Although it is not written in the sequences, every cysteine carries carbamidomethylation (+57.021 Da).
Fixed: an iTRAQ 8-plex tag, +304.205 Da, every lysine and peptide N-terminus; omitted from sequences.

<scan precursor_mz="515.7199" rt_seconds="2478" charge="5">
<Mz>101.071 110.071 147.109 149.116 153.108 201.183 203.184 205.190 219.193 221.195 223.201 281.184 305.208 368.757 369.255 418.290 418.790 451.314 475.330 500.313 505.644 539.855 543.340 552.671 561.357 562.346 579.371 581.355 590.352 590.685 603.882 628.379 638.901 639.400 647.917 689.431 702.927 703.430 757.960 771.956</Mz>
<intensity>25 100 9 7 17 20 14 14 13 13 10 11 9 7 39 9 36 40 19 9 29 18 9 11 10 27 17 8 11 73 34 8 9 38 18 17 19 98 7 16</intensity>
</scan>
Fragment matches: 451.31 y1 +K | 579.37 y2 +Q | 369.26 b1^2 +K | 418.79 b2^2 +V | 475.33 b3^2 +I | 539.86 b4^2 +E | 603.88 b5^2 +Q | 639.40 b6^2 +A | 703.43 b7^2 +Q | 771.96 b8^2 +H | 552.67 b9^3 +I | 590.69 b10^3 +N | 628.38 b11^3 +L | 562.35 y2-NH3 | 101.07 imm(Q) | 110.07 imm(H) | 305.21 cleaved tag
Peptide: KVIEQAQHINLLQK
Reliability: 99%
Molecular formula: C95[13C]21H200N31[15N]3O30
Calculated monoisotopic mass: 2573.5785 Da
Precursor mass error: -6.0 ppm
Matched intensity: 68%
Bonds covered: 13 of 13

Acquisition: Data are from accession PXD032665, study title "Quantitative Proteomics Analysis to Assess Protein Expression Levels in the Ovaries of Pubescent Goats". The sample was taken from Capra hircus. The protease here was trypsin. Tandem mass spectra were obtained on Q Exactive HF.